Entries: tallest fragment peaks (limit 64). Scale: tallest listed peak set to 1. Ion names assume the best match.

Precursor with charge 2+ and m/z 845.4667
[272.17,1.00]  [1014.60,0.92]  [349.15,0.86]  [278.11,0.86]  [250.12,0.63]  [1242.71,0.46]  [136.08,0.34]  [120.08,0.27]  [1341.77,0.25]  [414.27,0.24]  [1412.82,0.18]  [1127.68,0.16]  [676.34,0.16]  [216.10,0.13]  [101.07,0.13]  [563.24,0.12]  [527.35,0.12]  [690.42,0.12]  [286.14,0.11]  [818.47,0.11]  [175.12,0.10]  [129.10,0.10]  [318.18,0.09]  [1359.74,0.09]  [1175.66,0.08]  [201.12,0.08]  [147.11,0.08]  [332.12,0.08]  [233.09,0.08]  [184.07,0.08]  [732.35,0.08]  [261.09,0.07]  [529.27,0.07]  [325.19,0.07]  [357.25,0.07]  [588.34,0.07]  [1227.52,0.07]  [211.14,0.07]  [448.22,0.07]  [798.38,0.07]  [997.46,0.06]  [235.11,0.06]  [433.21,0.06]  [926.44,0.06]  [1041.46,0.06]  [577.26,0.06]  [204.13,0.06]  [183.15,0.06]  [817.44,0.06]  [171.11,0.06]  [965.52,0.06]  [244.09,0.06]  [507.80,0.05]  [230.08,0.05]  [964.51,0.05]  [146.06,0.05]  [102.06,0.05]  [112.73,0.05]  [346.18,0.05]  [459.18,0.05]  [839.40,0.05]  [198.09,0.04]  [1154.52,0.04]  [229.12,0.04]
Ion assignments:
mz,ion
147.11,y1
357.25,y3
414.27,y4
527.35,y5
690.42,y6
818.47,y7
1014.60,y9
507.80,y9^2
1127.68,y10
1242.71,y11
1341.77,y12
1412.82,y13
278.11,b2
349.15,b3
448.22,b4
563.24,b5
129.10,y1-H2O
261.09,b2-NH3
332.12,b3-NH3
250.12,a2
171.11,int AV
183.15,int LP-CO
201.12,int DL-CO
211.14,int LP
229.12,int DL
235.11,int YA
286.14,int AVD
325.19,int PVQ
101.07,imm. Q
136.08,imm. Y
Proposed peptide: NYAVDLPVQYLGPLK, 0.99
PTMs: none | Molecular formula: C80H124N18O22 | Calculated monoisotopic mass: 1688.9138 Da | Precursor mass error: +3.0 ppm | Intensity explained: 66% | Bond coverage: 11 of 14 | Source protein: SET domain-containing protein (Mp_6g09500, A0AAF6BQ92) | Position in protein: 315-329 | Protein's organism: Marchantia polymorpha | Observed mass: 1688.919 Da

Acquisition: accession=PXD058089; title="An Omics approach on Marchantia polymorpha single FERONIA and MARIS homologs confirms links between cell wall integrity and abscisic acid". Sampled organism(s): Marchantia polymorpha. Recorded for this sample: run type: fraction series; material: thallus with rhizoids; pooled conditions: Tak-1, Tak-2, Mpfer-1, Mpmri-1; extract: strong cation exchange fractionation; fraction: SCX fraction 5. The enzyme used for digestion was trypsin. Measured on Q Exactive Plus (HCD).